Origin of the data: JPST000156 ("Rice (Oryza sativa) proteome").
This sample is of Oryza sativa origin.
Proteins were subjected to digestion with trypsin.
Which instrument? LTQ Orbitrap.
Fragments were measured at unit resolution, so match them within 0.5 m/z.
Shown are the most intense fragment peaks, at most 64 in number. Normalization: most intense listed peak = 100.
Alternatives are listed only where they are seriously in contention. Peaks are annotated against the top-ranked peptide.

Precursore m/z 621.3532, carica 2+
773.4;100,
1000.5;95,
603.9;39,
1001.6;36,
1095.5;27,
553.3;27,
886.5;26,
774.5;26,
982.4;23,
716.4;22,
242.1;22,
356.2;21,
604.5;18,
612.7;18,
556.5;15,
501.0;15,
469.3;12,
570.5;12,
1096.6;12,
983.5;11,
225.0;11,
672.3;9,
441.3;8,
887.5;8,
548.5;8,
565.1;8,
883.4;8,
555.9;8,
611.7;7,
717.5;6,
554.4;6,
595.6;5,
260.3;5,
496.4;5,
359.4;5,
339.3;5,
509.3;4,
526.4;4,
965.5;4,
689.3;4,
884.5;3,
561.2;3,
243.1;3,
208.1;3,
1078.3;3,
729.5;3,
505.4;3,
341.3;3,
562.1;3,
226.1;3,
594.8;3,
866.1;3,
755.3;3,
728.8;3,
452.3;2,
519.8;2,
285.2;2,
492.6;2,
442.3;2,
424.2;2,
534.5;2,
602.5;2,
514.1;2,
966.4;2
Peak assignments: 773.4 y7 | 1000.5 y9 | 1001.6 y9 isotope | 1095.5 b10 | 553.3 y5 | 886.5 y8 | 774.5 y7 isotope | 982.4 b9 | 716.4 y6 | 242.1 b2 | 356.2 b3 | 612.7 precursor-H2O 2+ | 501.0 y9 2+ | 469.3 b4 | 1096.6 b10 isotope | 225.0 b2-NH3 | 672.3 b6-NH3 | 441.3 a4 | 887.5 y8 isotope | 548.5 b10 2+ | 565.1 y10 2+ | 883.4 b8 | 717.5 y6 isotope | 554.4 y5 isotope | 260.3 y2 | 496.4 y4 | 339.3 b3-NH3 | 509.3 b5-NH3 | 526.4 b5 | 965.5 b9-NH3 | 689.3 b6 | 884.5 b8 isotope | 341.3 y3-H2O | 452.3 b4-NH3 | 966.4 b9-NH3 isotope
Sequence: LQNLGYGHVLK - high
Formula: C57H92N16O15
Calculated mass: 1240.6928 Da
Cleavages seen: 10 of 10
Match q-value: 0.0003